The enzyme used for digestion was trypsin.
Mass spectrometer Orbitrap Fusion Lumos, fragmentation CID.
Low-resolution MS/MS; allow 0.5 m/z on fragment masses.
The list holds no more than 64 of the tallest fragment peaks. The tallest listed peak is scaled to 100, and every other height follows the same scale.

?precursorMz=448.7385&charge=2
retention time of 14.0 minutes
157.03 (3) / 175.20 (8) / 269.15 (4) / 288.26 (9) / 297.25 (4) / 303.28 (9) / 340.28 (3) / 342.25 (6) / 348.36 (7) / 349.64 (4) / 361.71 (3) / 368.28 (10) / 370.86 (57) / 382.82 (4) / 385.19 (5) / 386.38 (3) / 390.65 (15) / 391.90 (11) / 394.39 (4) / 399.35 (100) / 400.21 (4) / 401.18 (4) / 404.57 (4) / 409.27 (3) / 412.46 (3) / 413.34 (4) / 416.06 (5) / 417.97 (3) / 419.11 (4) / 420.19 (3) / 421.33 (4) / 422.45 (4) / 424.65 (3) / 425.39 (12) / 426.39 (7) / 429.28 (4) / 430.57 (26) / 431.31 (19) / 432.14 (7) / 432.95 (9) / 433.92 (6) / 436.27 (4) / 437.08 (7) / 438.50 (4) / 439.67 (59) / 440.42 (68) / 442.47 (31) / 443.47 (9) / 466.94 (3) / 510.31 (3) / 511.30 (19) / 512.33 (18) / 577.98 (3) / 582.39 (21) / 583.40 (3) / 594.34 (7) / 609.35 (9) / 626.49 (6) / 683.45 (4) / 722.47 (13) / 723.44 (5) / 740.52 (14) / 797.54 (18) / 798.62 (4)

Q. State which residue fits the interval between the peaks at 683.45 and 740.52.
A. Delta = 57.07; match: glycine (G) (residue mass 57.02).

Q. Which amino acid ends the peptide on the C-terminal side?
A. It is arginine (R).

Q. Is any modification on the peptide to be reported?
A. None.

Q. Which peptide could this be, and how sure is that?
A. VGGGNSHLR
Estimated confidence: high, 99%

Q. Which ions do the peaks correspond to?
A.
| m/z | ion |
|---|---|
| 175.20 | y1+ |
| 288.26 | y2+ |
| 368.28 | b5-NH3+ |
| 370.86 | y7++ |
| 385.19 | b5+ |
| 399.35 | y8++ |
| 425.39 | y3+ |
| 439.67 | precursor-H2O++ |
| 512.33 | y4+ |
| 609.35 | b7+ |
| 626.49 | y5+ |
| 683.45 | y6+ |
| 722.47 | b8+ |
| 740.52 | y7+ |
| 797.54 | y8+ |
| 798.62 | y8+ M+1 |

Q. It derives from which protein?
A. GRB10-interacting GYF protein 1 (Gigyf1, Q99MR1), residues 266 to 274.

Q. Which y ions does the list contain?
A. y1, y2, y3, y4, y5, y6, y7 and y8.

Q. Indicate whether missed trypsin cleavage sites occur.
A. Missed sites: 0.